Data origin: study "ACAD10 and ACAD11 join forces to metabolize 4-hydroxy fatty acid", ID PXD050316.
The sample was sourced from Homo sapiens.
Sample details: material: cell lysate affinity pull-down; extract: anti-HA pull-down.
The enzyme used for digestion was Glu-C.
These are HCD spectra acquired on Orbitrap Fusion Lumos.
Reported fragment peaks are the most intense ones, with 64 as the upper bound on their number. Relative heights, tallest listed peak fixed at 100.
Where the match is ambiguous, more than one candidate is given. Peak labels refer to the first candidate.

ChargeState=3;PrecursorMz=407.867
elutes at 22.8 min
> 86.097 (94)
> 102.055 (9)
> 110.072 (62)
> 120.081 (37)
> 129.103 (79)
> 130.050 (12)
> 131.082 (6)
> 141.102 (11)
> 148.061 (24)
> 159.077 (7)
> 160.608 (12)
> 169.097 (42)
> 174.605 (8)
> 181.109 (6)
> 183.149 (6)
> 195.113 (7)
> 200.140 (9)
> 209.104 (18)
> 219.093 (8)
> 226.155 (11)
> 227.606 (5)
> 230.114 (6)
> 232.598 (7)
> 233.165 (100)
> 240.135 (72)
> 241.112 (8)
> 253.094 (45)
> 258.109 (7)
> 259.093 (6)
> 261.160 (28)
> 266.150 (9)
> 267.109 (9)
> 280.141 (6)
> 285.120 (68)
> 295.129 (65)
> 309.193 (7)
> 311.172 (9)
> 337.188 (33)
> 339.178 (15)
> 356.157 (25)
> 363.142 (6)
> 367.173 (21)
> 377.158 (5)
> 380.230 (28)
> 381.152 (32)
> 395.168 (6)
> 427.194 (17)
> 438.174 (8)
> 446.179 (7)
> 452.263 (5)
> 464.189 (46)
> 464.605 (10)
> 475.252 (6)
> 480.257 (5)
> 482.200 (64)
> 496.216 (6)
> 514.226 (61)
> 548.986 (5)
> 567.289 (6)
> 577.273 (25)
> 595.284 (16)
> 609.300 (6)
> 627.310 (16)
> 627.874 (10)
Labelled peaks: 148.061 y1 +E; 285.120 y2 +H; 356.157 y3 +A; 427.194 y4 +A; 514.226 y5 +S; 627.310 y6 +L; 253.094 b2 +DH; 381.152 b3 +Q; 482.200 b4 +T; 595.284 b5 +L; 130.050 y1-18; 267.109 y2-18; 496.216 y5-18; 609.300 y6-18; 363.142 b3-18; 464.189 b4-18; 232.598 b4-18^2+; 577.273 b5-18; 567.289 a5; 131.082 internal-SA-28; 159.077 internal-SA; 181.109 internal-AH-28; 209.104 internal-AH; 230.114 internal-QT; 280.141 internal-AAH; 367.173 internal-HQT; 480.257 internal-HQTL; 86.097 Imm-L/I; 102.055 Imm-E; 110.072 Imm-H
Candidate sequences:
1. DHQTLLSAAHE (0.99)
Modifications: none | Formula: C51H80N16O19 | Calculated mass: 1220.5786 Da | Explained intensity: 52% | Cleavages seen: 9 of 10 | From protein: Ribosome biogenesis protein NOP53 (NOP53, Q9NZM5) | Taxon: Homo sapiens | Observed mass: 1220.579 Da